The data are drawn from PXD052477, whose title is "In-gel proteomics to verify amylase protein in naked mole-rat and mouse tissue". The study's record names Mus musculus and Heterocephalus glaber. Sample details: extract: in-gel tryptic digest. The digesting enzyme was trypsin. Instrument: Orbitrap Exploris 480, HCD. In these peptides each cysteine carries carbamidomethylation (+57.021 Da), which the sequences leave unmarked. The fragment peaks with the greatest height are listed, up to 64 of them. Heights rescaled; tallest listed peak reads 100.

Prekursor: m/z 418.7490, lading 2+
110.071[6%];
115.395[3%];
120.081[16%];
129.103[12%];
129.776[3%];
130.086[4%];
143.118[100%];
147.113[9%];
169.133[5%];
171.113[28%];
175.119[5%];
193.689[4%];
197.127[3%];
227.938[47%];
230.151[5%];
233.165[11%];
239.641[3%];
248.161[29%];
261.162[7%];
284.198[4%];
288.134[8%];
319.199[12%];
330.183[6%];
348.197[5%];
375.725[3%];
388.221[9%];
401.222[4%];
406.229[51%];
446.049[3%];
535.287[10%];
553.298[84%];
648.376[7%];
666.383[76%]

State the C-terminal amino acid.
Lysine (K).

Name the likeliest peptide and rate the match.
GLLFSATK
Match confidence: very high, 99%

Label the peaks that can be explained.
147.113 -> y1, 248.161 -> y2, 319.199 -> y3, 406.229 -> y4, 553.298 -> y5, 666.383 -> y6, 171.113 -> b2, 284.198 -> b3, 129.103 -> y1-H2O, 130.086 -> y1-NH3, 230.151 -> y2-H2O, 388.221 -> y4-H2O, 535.287 -> y5-H2O, 648.376 -> y6-H2O, 143.118 -> a2, 233.165 -> int(LF-CO), 261.162 -> int(LF), 120.081 -> imm F

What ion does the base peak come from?
The signal at m/z 143.118 is annotated a2: the first 2 residues (GL), charge 1+, minus CO.

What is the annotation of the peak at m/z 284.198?
m/z 284.198 is assigned as b3, that is, the first 3 residues (GLL), charge 1+.